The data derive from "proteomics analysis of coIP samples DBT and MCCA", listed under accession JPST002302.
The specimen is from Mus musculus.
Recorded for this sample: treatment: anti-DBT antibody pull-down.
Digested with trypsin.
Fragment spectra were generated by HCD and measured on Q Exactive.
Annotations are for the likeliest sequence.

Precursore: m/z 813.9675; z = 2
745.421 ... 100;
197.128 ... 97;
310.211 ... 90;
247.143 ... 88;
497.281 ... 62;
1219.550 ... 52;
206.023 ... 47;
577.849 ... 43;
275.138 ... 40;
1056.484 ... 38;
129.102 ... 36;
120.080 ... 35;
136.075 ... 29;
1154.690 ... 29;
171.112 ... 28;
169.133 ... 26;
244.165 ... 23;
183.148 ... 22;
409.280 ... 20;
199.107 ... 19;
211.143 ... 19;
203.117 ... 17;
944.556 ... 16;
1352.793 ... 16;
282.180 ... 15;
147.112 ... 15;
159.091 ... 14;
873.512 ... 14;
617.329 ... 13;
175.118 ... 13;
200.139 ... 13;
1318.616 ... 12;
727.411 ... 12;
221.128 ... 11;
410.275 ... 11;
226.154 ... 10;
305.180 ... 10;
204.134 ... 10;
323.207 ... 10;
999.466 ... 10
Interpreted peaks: 147.112 = y1 +K; 204.134 = y2 +G; 305.180 = y3 +T; 745.421 = y7; 873.512 = y8 +K; 944.556 = y9 +A; 1154.690 = y11 +PI; 577.849 = y11^2; 1352.793 = y13 +PT; 275.138 = b2 +[Delta:H(2)C(2)]-TF; 129.102 = y1-H2O; 727.411 = y7-H2O; 247.143 = a2; 282.180 = internal-PIA; 323.207 = internal-KPP; 410.275 = internal-PIAK; 120.080 = imm F
Rank 1: [Delta:H(2)C(2)]-TFPTPIAKPPVFTGK
Confidence: 85%
Modified residues: an acetaldehyde adduct on the N-terminus
Theoretical neutral mass: 1625.9181 Da
Error: +1.4 ppm
Matched intensity: 42%
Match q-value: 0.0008
Source protein: Lipoamide acyltransferase component of branched-chain alpha-keto acid dehydrogenase complex, mitochondrial (Dbt, P53395)
Protein positions: 236-250
Protein's organism: Mus musculus